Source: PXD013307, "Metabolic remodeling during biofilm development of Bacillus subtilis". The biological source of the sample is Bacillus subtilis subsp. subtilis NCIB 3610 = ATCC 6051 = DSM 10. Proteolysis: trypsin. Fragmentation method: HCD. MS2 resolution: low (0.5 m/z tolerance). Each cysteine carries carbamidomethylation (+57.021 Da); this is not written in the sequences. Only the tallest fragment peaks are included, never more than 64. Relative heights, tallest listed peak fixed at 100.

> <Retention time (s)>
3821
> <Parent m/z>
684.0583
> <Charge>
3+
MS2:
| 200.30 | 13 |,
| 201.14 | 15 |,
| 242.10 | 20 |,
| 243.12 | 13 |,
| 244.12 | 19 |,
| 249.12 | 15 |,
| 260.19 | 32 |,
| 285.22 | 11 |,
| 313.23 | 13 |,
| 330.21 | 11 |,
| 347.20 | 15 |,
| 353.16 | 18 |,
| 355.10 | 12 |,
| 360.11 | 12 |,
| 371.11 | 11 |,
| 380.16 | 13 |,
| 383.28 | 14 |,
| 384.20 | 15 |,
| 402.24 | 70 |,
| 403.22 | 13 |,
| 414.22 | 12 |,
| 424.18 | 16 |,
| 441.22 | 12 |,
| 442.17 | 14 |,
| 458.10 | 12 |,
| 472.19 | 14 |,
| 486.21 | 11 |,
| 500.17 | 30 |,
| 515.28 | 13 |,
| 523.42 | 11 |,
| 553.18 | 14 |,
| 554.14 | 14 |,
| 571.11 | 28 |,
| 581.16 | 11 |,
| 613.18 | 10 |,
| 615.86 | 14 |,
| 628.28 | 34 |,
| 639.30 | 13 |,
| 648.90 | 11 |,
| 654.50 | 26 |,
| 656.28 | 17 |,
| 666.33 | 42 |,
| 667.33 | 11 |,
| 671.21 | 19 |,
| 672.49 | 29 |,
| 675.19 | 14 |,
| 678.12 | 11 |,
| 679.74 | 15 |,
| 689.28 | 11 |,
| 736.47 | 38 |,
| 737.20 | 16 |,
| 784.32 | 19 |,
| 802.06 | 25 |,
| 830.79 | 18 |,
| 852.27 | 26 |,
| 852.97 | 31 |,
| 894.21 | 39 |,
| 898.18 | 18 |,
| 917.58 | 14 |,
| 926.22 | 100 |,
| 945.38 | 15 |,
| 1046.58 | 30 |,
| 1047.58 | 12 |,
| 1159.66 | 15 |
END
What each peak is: 402.24 (y4), 515.28 (y5), 628.28 (y6), 784.32 (y8), 313.23 (b4), 441.22 (b5), 926.22 (b9), 678.12 (prec-H2O+++), 403.22 (y4 M+1)
Top hit: ALAGQLEQDILNGVLLPGTK
Posterior probability: 45%
Next best: ALAGQLEQDIINGVLIPGTK (45%)
These differ only by I and L, which have the same mass.
Observed mass: 2049.153 Da